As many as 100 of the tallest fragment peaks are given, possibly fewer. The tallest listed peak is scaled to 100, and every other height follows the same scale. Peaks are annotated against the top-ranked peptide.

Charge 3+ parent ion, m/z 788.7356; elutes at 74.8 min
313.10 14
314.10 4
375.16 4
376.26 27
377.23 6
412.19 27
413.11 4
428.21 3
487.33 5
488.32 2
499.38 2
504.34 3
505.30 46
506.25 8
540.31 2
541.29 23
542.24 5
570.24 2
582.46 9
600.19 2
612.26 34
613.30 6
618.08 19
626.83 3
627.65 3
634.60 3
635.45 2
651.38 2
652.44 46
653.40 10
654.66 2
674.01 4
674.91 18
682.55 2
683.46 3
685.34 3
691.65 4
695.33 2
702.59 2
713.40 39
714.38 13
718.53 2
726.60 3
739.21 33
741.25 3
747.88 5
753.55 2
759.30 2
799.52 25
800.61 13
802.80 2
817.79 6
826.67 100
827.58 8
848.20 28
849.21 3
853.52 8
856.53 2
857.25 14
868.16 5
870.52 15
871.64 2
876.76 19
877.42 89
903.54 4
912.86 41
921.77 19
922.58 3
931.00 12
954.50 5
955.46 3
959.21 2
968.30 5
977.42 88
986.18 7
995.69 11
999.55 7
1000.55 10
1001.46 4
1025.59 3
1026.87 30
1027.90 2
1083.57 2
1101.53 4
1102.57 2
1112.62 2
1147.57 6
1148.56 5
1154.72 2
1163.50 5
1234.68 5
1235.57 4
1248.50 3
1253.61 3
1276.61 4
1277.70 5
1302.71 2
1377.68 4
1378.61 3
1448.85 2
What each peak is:
313.10	b3
376.26	y1
377.23	y1 M+1
412.19	b4
413.11	b4 M+1
487.33	y2-18
505.30	y2
506.25	y2 M+1
541.29	b5
542.24	b5 M+1
582.46	b12-18^2
612.26	b6
613.30	b6 M+1
618.08	b13-18^2
626.83	b13^2
652.44	y3
653.40	y3 M+1
683.46	b14^2
695.33	b7-18
713.40	b7
714.38	b7 M+1
747.88	b15^2
799.52	y4
800.61	y4 M+1
826.67	y13^2
848.20	b17-18^2
857.25	b17^2
870.52	y5
871.64	y5 M+1
877.42	y14^2
912.86	y15^2
977.42	y16^2
999.55	y6
1026.87	y17^2
1112.62	y7
1163.50	b12-18
Best candidate: (ac)-AAQVEATPNDAAALEAFFEK(tmt) - almost certain, 99%
Theoretical neutral mass: 2363.1848 Da | Mass error: +0.1 ppm | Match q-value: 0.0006 | Protein: DNA/pantothenate metabolism flavoprotein C-terminal domain-containing protein (PECAL_4P05350, A0A8J2X0B2) | Location: 2-21 | Protein's organism: Pelagomonas calceolata | Order taken from the database: A1-Q3, P8-A13

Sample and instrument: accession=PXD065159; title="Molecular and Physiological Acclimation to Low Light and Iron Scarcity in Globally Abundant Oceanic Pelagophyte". Organism: Pelagomonas calceolata. Experimental condition: strain: CCMP1756; material: cells; medium: Aquil synthetic seawater; mixed conditions: iron replete, deplete and resupply at high and low light, day and night, plus pooled reference; fraction: 4. Protease for the digest: trypsin. Tandem mass spectra were obtained on LTQ Orbitrap Velos by means of CID fragmentation. MS2 resolution: low (0.5 m/z tolerance).